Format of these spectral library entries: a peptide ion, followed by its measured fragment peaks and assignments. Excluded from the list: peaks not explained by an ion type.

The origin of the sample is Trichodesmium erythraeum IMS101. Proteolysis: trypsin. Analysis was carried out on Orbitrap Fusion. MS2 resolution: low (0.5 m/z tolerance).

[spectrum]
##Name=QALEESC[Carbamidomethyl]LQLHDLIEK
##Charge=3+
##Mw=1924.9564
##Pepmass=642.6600
m/z        INTENSITY  Annotation
================================
129.11     58         y1-H2O
147.07     61         y1
200.10     54         b2
258.14     73         y2-H2O
276.15     68         y2
502.25     56         y4
617.31     62         y5
678.29     50         y11^2
734.30     60         y12-NH3^2 or y12-H2O^2
742.97     51         y12^2
754.36     82         y6
760.30     45         b13-H2O^2
864.39     47         y14^2
867.50     100        y7
868.41     54         y7 13C
978.45     51         y8-NH3
Posterior probability: 99%

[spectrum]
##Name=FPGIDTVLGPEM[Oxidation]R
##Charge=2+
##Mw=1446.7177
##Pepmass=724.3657
m/z        INTENSITY  Annotation
================================
217.12     44         a2
227.09     35         b2-H2O
245.07     50         b2
302.18     54         b3
548.23     57         y4
605.27     100        y5
718.32     77         y6
719.38     44         y6 13C
817.39     52         y7
1033.42    82         y9
1034.46    41         y9 13C
Posterior probability: 99%

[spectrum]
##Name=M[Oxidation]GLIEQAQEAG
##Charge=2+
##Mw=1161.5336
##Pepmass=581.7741
m/z        INTENSITY  Annotation
================================
129.13     61         y2-H2O
147.10     100        y2
205.09     56         b2
318.08     83         b3
431.03     46         b4
560.18     58         b5
688.33     69         b6
759.33     41         b7
Posterior probability: 99%

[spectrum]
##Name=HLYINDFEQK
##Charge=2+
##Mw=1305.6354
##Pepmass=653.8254
m/z        INTENSITY  Annotation
================================
136.06     85         immonium Y
146.99     51         y1
223.19     100        a2
251.07     94         b2
414.24     65         b3
756.30     67         b6
780.29     52         y6
Posterior probability: 99%

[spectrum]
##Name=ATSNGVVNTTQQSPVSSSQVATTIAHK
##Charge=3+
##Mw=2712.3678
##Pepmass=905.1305
m/z        INTENSITY  Annotation
================================
216.13     22         b5^2
266.22     29         y2-H2O
284.20     62         y2
355.19     42         y3
414.19     25         b5-NH3
431.18     22         b5
468.25     31         y4
485.24     25         y9^2
512.26     26         b6-H2O
513.27     28         b6-NH3
530.26     25         b6
569.32     34         y5
670.36     41         y6
713.83     26         y14^2
741.42     100        y7
757.39     20         y15^2
840.45     63         y8
841.46     33         y8 13C
968.46     21         y9
1055.56    50         y10
1056.49    36         y10 13C
1142.54    43         y11
1143.52    31         y11 13C
1229.57    86         y12
1230.53    71         y12 13C
1425.69    85         y14
1512.74    27         y15
Posterior probability: 99%

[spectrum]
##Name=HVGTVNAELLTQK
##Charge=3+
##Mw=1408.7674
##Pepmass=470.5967
m/z        INTENSITY  Annotation
================================
147.12     53         y1
237.04     48         b2
376.24     51         y3
377.19     76         b4-H2O
395.19     100        b4
494.22     38         b5
587.28     70         y11^2
602.37     34         y5
608.31     37         b6
Posterior probability: 98%